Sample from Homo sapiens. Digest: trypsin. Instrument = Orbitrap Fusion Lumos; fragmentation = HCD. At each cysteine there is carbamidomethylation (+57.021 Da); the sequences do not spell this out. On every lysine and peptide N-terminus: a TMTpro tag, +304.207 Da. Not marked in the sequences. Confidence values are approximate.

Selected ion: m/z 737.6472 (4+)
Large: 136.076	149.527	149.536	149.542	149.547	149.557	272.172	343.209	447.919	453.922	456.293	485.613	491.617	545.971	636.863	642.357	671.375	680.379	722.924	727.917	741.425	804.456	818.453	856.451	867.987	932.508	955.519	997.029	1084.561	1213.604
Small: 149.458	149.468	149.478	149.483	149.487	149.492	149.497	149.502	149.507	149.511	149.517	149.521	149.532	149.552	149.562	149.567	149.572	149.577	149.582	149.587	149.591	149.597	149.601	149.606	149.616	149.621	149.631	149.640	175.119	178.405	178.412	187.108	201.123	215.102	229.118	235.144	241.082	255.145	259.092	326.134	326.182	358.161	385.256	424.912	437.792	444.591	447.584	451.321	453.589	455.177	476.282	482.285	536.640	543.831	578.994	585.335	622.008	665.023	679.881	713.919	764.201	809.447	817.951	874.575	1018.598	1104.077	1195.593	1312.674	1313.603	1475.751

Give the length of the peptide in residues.
Length: 21 residues.

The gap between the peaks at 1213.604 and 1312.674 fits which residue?
Taking the difference yields 99.070, in agreement with valine (V), residue mass 99.068.

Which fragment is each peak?
Imm-Y = 136.076, y1 = 175.119, internal-VD-CO = 187.108, internal-SL = 201.123, internal-VD = 215.102, internal-VE = 229.118, internal-EE-H2O = 241.082, y2-NH3 = 255.145, internal-EE = 259.092, y2 = 272.172, y3-NH3 = 326.182, y3 = 343.209, internal-VEE = 358.161, b6^3+ = 424.912, b2^2+ = 437.792, b7^3+ = 453.922, y4 = 456.293, b8^3+ = 491.617, b4^2+ = 543.831, b9^3+ = 545.971, b10^3+ = 578.994, y5 = 585.335, b11^3+ = 622.008, b6^2+ = 636.863, y6 = 642.357, b12^3+ = 665.023, b7-H2O^2+ = 671.375, b7^2+ = 680.379, b8-H2O^2+ = 727.917, y7 = 741.425, b9-H2O^2+ = 809.447, b9^2+ = 818.453, y8 = 856.451, b10^2+ = 867.987, b2 = 874.575, b11^2+ = 932.508, y9 = 955.519, b12^2+ = 997.029, y10 = 1084.561, b14^2+ = 1104.077, y11-H2O = 1195.593, y11 = 1213.604, y12 = 1312.674

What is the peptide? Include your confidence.
KHPDADSLYVEEVDVGEIAPR - very high

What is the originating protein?
Aminoacyl tRNA synthase complex-interacting multifunctional protein 1 (AIMP1, Q12904), residues 167 to 187.

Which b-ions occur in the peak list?
b2, b4, b6, b7, b8, b9, b10, b11, b12 and b14.

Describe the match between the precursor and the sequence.
Error in ppm: +0.4 (calculated m/z 737.6469).

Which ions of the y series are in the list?
y1, y2, y3, y4, y5, y6, y7, y8, y9, y10, y11 and y12.